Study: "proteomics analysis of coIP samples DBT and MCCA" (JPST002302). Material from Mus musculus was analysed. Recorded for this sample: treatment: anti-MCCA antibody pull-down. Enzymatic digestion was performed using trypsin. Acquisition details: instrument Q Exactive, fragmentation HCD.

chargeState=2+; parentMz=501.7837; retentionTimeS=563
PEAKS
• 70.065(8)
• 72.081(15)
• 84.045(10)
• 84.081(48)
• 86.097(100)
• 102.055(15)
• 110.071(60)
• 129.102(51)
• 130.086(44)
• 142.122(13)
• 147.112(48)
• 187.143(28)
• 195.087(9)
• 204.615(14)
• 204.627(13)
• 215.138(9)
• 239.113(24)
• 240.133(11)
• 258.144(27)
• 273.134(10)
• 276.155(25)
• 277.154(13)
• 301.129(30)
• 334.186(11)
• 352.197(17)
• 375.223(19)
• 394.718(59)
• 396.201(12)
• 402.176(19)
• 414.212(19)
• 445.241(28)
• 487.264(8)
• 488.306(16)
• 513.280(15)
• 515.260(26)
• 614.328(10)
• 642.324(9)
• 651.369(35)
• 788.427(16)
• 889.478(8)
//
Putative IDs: {"ITHYIVEK": 0.99}
Modifications: none
Precursor error: -1.7 ppm
Bond coverage: 7 of 7
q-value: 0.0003
Neutral mass: 1001.553 Da
Order taken from the database: none
Fragment matches:
- 86.097: imm L/I
- 110.071: imm H
- 394.718: y6^2
- 129.102: y1-18
- 147.112: y1
- 84.081: imm K-17
- 130.086: y1-17
- 651.369: y5
- 301.129: int(HY)
- 445.241: y7^2
- 187.143: a2
- 258.144: y2-18
- 515.260: b4
- 276.155: y2
- 239.113: int(TH)
- 402.176: int(THY)
- 414.212: int(HYI)
- 375.223: y3
- 352.197: b3
- 488.306: y4
- 788.427: y6
- 102.055: imm E
- 513.280: int(HYIV)
- 72.081: imm V
- 277.154: int(YI)
- 334.186: b3-18
- 273.134: int(HY-28)
- 84.045: imm E-18
- 215.138: b2
- 487.264: a4
- 889.478: y7